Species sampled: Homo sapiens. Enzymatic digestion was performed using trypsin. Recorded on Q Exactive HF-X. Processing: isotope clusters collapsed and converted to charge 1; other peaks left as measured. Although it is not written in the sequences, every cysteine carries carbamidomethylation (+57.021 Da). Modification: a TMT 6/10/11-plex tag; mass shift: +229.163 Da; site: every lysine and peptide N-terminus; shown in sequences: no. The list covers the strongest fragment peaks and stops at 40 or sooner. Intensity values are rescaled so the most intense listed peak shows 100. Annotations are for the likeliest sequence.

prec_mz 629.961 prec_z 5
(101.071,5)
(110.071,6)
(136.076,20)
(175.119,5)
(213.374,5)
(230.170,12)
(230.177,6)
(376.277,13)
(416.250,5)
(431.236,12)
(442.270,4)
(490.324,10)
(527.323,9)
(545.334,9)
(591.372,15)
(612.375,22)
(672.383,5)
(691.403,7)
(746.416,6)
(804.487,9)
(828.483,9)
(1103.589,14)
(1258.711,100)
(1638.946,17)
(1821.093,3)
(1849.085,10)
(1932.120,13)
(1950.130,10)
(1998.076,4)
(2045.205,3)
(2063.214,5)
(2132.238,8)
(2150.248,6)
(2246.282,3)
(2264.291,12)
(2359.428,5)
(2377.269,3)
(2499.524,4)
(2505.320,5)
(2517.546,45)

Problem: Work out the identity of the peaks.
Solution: 376.277 [y1 +K], 490.324 [y2 +N], 591.372 [y3 +T], 691.403 [b4], 804.487 [b5 +L], 1638.946 [b10], 1849.085 [b12 +PL], 1950.130 [b13 +T], 2063.214 [b14 +L], 2150.248 [b15 +S], 2264.291 [b16 +N], 1932.120 [b13-H2O], 2045.205 [b14-H2O], 2132.238 [b15-H2O], 2246.282 [b16-H2O], 1821.093 [a12], 101.071 [imm(Q)], 110.071 [imm(H)], 136.076 [imm(Y)], 230.170 [cleaved tag]

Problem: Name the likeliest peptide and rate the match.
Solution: VFQSLPHENKPLTLSNYQTNK - secure

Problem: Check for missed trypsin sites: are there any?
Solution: No site was missed.

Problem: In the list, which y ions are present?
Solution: y1, y2 and y3.

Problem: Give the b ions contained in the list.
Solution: b4, b5, b10, b12, b13, b14, b15 and b16.